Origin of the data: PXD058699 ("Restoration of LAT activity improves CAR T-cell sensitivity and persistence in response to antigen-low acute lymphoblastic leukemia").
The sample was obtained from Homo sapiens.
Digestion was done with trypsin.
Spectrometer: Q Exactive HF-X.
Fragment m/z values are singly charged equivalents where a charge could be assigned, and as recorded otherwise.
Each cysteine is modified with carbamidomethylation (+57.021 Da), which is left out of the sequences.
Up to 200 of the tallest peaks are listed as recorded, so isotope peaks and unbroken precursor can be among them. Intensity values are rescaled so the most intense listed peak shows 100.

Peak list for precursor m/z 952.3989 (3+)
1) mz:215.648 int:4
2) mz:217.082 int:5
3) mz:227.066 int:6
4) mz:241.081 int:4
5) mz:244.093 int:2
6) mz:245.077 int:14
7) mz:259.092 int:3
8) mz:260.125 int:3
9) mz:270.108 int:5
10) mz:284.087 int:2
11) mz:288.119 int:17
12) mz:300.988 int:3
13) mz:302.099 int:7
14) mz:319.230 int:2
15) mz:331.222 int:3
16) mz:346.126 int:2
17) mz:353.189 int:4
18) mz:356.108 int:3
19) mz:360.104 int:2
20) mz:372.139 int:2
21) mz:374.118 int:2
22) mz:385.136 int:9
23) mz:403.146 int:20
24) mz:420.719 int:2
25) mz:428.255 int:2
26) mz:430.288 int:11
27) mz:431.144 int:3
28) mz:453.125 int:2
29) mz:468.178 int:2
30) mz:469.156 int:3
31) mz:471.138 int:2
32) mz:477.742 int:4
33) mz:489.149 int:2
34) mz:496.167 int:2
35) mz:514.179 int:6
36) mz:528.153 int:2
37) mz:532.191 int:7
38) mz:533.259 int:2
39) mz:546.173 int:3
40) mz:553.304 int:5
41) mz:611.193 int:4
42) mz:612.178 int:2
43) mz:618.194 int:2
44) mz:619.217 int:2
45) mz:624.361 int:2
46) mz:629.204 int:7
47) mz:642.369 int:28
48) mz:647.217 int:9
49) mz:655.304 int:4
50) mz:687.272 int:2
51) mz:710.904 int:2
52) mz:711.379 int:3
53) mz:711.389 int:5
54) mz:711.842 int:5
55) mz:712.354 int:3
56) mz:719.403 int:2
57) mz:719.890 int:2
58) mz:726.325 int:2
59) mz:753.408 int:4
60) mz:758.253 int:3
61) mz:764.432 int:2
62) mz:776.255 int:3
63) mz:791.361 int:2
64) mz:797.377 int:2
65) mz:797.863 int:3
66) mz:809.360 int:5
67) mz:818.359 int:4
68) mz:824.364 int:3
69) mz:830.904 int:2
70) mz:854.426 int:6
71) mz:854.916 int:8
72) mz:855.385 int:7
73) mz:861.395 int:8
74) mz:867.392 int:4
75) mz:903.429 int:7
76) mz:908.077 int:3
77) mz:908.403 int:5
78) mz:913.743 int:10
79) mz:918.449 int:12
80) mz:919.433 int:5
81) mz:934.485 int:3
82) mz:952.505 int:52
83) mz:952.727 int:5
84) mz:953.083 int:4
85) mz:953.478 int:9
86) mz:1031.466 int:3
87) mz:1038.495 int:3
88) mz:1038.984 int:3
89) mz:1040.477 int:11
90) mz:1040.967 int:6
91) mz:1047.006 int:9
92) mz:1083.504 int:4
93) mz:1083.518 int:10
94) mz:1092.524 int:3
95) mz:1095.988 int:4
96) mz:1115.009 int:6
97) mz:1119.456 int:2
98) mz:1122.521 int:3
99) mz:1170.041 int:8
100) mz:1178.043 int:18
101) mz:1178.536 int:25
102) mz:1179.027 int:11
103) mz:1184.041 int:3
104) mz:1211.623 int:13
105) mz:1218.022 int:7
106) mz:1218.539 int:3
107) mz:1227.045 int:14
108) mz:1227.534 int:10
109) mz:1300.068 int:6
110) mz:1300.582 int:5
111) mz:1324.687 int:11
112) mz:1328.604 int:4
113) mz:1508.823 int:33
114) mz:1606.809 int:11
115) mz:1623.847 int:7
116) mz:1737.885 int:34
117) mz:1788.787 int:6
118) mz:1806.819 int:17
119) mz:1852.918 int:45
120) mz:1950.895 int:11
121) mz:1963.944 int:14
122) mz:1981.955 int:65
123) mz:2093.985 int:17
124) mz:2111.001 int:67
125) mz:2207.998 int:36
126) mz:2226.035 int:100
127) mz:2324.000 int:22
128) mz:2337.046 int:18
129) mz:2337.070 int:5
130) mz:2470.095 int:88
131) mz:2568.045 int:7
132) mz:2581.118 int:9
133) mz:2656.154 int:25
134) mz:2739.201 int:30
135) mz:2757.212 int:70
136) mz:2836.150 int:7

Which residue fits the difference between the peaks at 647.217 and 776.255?
A difference of 129.038 is observed; it matches glutamate (E), residue mass 129.043.

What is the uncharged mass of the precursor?
Mass (neutral) 2854.175 Da, computed as (m/z − 1.00728) × 3.

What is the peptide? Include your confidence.
TGEDEDEEDNDALLKENES(ph)PDVRR, 0.99

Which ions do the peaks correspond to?
215.648 is y3 2+, 217.082 is int. ED-CO, 227.066 is int. ED-H2O, 241.081 is int. EE-H2O, 244.093 is int. EN, 245.077 is int. ED, 259.092 is int. EE, 260.125 is a3, 270.108 is b3-H2O, 284.087 is int. GED-H2O, 288.119 is b3, 302.099 is int. GED, 331.222 is y2, 356.108 is int. EDE-H2O, 360.104 is int. DED, 374.118 is int. EDE, 385.136 is b4-H2O, 403.146 is b4, 420.719 is y7-H3PO4 2+, 430.288 is y3, 431.144 is int. GEDE, 477.742 is y8-H3PO4 2+, 489.149 is int. EDED, 514.179 is b5-H2O, 532.191 is b5, 619.217 is a6, 624.361 is y5-H2O, 629.204 is b6-H2O, 642.369 is y5, 647.217 is b6, 655.304 is y10 2+, 711.389 is y6-H3PO4, 711.842 is y11 2+, 719.403 is y12-H3PO4 2+, 758.253 is b7-H2O, 776.255 is b7, 791.361 is y6-H2O, 809.360 is y6, 918.449 is y15 2+, 1031.466 is y17-H2O 2+, 1040.477 is y17 2+, 1083.518 is y9-H3PO4, 1095.988 is y18-H2O 2+, 1178.043 is y20-H3PO4 2+, 1178.536 is y20-H3PO4 2+ isotope, 1179.027 is y20-H3PO4 2+ 2nd isotope, 1211.623 is y10-H3PO4, 1218.022 is y20-H2O 2+, 1218.539 is y20-NH3 2+, 1227.045 is y20 2+, 1300.068 is y22-H3PO4 2+, 1324.687 is y11-H3PO4, 1328.604 is y23-H3PO4 2+, 1508.823 is y13-H3PO4, 1606.809 is y13, 1623.847 is y14-H3PO4, 1737.885 is y15-H3PO4, 1852.918 is y16-H3PO4, 1950.895 is y16, 1981.955 is y17-H3PO4, 2111.001 is y18-H3PO4, 2226.035 is y19-H3PO4, 2324.000 is y19, 2470.095 is y21-H3PO4, 2568.045 is y21, 2656.154 is y23-H3PO4